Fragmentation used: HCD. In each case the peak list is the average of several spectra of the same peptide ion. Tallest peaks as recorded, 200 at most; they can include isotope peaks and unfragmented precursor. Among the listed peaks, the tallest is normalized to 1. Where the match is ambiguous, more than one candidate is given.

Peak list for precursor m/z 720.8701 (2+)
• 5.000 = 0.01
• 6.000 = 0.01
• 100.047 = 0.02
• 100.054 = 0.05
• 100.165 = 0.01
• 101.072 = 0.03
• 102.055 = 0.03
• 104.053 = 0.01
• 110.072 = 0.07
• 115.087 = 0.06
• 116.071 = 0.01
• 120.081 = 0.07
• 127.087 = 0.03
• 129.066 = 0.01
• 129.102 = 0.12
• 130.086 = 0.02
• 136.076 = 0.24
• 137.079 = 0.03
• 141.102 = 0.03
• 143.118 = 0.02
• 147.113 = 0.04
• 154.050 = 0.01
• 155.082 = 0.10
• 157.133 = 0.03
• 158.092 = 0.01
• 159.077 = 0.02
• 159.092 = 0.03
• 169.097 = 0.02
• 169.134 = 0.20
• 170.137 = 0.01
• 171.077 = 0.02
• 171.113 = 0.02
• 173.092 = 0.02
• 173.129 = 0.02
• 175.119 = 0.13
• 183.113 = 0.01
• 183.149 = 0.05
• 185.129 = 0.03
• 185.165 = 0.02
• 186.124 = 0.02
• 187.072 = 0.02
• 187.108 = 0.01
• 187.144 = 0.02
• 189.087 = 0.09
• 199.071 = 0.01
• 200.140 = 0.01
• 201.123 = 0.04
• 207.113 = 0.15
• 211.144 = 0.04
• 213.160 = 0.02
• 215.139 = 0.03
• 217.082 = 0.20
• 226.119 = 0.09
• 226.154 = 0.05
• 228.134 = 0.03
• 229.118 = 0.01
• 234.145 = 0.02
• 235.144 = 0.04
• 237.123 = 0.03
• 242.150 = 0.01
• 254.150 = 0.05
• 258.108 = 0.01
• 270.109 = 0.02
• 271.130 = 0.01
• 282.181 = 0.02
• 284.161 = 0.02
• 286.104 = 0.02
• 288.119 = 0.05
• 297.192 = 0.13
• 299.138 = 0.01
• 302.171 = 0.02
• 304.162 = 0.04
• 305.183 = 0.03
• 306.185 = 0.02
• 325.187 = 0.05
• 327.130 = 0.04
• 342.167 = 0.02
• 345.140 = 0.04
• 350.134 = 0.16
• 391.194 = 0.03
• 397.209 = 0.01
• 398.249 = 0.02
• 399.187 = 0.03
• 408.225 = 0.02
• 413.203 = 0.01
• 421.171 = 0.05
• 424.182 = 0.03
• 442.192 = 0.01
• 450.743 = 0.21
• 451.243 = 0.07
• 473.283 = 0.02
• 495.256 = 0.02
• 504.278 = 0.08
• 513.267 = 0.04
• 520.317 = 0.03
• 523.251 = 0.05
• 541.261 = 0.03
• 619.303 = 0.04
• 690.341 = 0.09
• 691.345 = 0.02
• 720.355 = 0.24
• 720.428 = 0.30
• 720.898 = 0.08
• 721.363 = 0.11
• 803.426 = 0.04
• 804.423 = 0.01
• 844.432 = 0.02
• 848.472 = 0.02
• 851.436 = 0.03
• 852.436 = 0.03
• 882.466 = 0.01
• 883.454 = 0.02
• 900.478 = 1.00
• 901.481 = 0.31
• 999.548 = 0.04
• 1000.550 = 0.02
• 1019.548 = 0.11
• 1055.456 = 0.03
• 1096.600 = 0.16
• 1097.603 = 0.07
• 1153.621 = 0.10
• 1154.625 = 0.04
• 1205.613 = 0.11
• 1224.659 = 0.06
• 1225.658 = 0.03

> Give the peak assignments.
900.478 → y8
901.481 → y8 13C
450.743 → y8 2+
217.082 → b2
1096.600 → y10
175.119 → y1
1153.621 → y11
155.082 → internal-GP
189.087 → a2
690.341 → y6
226.119 → internal-AGP
504.278 → y4
1097.603 → y10 13C
451.243 → y8 2+ 13C
1224.659 → y12
254.150 → internal-GPV
288.119 → b3
325.187 → internal-AGPV
523.251 → b6-H2O
183.149 → internal-PL-CO
1154.625 → y11 13C
803.426 → y7
345.140 → b4
304.162 → y2
619.303 → y5
201.123 → internal-IS
999.548 → y9
513.267 → a6
327.130 → b4-H2O
211.144 → internal-PL
424.182 → b5-H2O
541.261 → b6
391.194 → y3
101.072 → internal-AG-CO
157.133 → internal-LA-CO
102.055 → E immonium
1225.658 → y12 13C
185.129 → internal-LA
127.087 → internal-GP-CO
187.072 → internal-AD
270.109 → b3-H2O
691.345 → y6 13C
173.129 → internal-IS-CO
883.454 → y8-NH3
159.077 → internal-AD-CO
282.181 → internal-PLA
1000.550 → y9 13C
229.118 → internal-DI
183.113 → internal-IS-H2O
397.209 → internal-PLAD
258.108 → internal-EAG
882.466 → y8-H2O
442.192 → b5
804.423 → y7 13C
199.071 → b2-H2O
158.092 → y1-NH3
129.066 → internal-AG

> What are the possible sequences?
1) SEAGPVPLADISER: very high, 99%

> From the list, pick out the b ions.
b2, b3, b4, b5 and b6.

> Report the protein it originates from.
HTH-type transcriptional regulator IscR (iscR, P0AGK8), residues 21 to 34.

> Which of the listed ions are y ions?
y1, y2, y3, y4, y5, y6, y7, y8, y9, y10, y11 and y12.